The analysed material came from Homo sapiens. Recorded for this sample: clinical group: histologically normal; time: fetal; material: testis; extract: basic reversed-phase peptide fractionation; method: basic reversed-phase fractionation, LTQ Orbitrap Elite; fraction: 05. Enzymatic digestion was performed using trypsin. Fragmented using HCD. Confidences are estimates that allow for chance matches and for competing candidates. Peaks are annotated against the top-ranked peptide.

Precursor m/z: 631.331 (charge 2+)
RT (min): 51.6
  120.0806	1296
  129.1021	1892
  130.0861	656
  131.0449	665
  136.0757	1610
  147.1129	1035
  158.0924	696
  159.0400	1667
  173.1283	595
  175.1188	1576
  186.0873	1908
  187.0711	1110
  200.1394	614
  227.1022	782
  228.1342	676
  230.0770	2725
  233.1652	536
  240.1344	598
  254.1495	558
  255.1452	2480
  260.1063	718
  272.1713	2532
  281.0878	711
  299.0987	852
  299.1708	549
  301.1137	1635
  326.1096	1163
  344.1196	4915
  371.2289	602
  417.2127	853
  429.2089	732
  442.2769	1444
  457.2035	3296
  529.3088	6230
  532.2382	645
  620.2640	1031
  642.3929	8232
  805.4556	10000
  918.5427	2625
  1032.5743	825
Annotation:
- y1+ +R, 175.12
- y2+ +P, 272.17
- y4+ +GL, 442.28
- y5+ +S, 529.31
- y6+ +I, 642.39
- y7+ +Y, 805.46
- y8+ +L, 918.54
- y9+ +N, 1032.57
- b1+ +(carb)-D, 159.04
- b2+ +A, 230.08
- b3+ +N, 344.12
- b4+ +L, 457.20
- b5+ +Y, 620.26
- y1-NH3+, 158.09
- y2-NH3+, 255.15
- b3-H2O+, 326.11
- a1+, 131.04
- a4+, 429.21
- int. AN, 186.09
- int. NL-CO, 200.14
- int. NL, 228.13
- int. ANL, 299.17
- int. ISGL, 371.23
- Imm-Y, 136.08
Interpretation: (carb)-DANLYISGLPR
Estimated probability: 0.99
Elemental formula: C55H88N16O18
Calculated mass: 1260.6463 Da
Backbone bonds with an ion: 9 of 10
Source protein: ELAV-like protein 1 (ELAVL1, Q15717)
Measured neutral mass: 1260.647 Da
Order not shown by the fragments: G8-L9